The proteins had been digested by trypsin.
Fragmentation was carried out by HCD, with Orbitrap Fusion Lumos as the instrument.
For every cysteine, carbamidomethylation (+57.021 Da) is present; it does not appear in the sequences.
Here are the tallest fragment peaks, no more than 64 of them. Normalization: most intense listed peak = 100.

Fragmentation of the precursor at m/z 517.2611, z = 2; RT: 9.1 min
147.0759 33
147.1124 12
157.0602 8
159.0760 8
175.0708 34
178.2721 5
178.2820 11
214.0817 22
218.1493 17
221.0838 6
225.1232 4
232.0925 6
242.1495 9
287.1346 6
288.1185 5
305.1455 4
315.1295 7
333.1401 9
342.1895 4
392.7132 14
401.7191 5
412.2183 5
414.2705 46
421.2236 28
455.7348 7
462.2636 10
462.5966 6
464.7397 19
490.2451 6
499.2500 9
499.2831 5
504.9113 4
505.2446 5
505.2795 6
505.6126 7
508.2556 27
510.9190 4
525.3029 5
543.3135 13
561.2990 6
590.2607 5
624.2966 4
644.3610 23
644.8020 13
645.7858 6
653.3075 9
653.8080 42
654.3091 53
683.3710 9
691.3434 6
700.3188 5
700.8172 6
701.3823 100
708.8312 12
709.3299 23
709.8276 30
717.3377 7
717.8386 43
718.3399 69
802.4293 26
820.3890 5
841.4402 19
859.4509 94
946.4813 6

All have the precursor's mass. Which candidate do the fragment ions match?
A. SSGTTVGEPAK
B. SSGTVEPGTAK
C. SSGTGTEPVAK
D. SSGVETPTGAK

Choice C (SSGTGTEPVAK). b and y ions matched: 10 for A, 10 for B, 13 for C and 8 for D.

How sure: 0.99
Fragment ions: 147.0759 is a2 | 147.1124 is y1 | 157.0602 is b2-H2O | 159.0760 is internal-GT | 175.0708 is b2 | 214.0817 is b3-H2O | 218.1493 is y2 | 232.0925 is b3 | 288.1185 is internal-GTE | 305.1455 is a4 | 315.1295 is b4-H2O | 333.1401 is b4 | 342.1895 is y7-H2O++ | 392.7132 is y8-H2O++ | 401.7191 is y8++ | 414.2705 is y4 | 421.2236 is y9-H2O++ | 464.7397 is y10-H2O++ | 508.2556 is p-H2O++ | 525.3029 is y5-H2O | 543.3135 is y5 | 644.3610 is y6 | 683.3710 is y7-H2O | 701.3823 is y7 | 802.4293 is y8 | 841.4402 is y9-H2O | 859.4509 is y9 | 946.4813 is y10